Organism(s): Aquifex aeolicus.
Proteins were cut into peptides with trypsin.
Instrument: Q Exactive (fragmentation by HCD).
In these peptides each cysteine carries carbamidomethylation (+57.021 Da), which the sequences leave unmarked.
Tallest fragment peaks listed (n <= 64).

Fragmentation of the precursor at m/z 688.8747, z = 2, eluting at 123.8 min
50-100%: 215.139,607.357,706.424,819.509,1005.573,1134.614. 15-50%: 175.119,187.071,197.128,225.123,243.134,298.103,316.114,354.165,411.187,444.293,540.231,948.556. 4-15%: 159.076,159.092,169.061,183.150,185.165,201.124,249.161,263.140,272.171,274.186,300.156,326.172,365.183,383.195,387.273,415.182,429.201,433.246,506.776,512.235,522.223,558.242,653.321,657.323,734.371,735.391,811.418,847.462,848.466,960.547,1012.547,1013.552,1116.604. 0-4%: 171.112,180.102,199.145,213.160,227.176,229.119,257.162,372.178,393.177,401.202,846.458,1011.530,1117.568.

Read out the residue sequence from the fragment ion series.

The precursor sits at m/z 688.8747 with charge 2+, so the neutral mass is 1375.735 Da.

We read the y series from the C-terminus, starting from water plus a proton (19.018):
y1 175.119: +156.101 = R
y2 274.186: +99.067 = V
y3 387.273: +113.087 = L/I
y4 444.293: +57.020 = G
y5 607.357: +163.064 = Y
y6 706.424: +99.067 = V
y7 819.509: +113.085 = L/I
y8 948.556: +129.047 = E
y9 1005.573: +57.017 = G
y10 1134.614: +129.041 = E
The gap from the last y ion to the whole peptide (MH+) is 242.13, which corresponds to a gap that could be E + L/I, or K + N

Here is the b series, read from the N-terminus and starting from a proton (1.007):
b2 243.134: +242.127 = a gap that could be E + L/I, or K + N
b3 372.178: +129.044 = E
b4 429.201: +57.023 = G
b5 558.242: +129.041 = E

So far the sequence reads <gap 242.127>EGELVYGLVR, with masses in place of the unread parts. I and L are not distinguished.

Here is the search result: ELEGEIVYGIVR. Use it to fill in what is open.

EL accounts for the 242.127 gap (calc. 242.127).
Total: 1375.735 Da calculated, 1375.735 Da from the precursor.

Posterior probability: 99%
Peak assignments: 159.076 internal-EG-CO, 169.061 internal-EG-H2O, 171.112 internal-GI, 175.119 y1, 185.165 internal-IV-CO, 187.071 internal-EG, 213.160 internal-IV, 215.139 a2, 225.123 b2-H2O, 243.134 b2, 257.162 y2-NH3, 263.140 internal-VY, 274.186 y2, 298.103 internal-EGE-H2O, 300.156 internal-LEG, 316.114 internal-EGE, 354.165 b3-H2O, 372.178 b3, 387.273 y3, 401.202 a4, 411.187 b4-H2O, 429.201 b4, 433.246 internal-IVYG, 444.293 y4, 540.231 b5-H2O, 558.242 b5, 607.357 y5, 653.321 b6-H2O, 706.424 y6, 819.509 y7, 948.556 y8, 1005.573 y9, 1116.604 y10-H2O, 1134.614 y10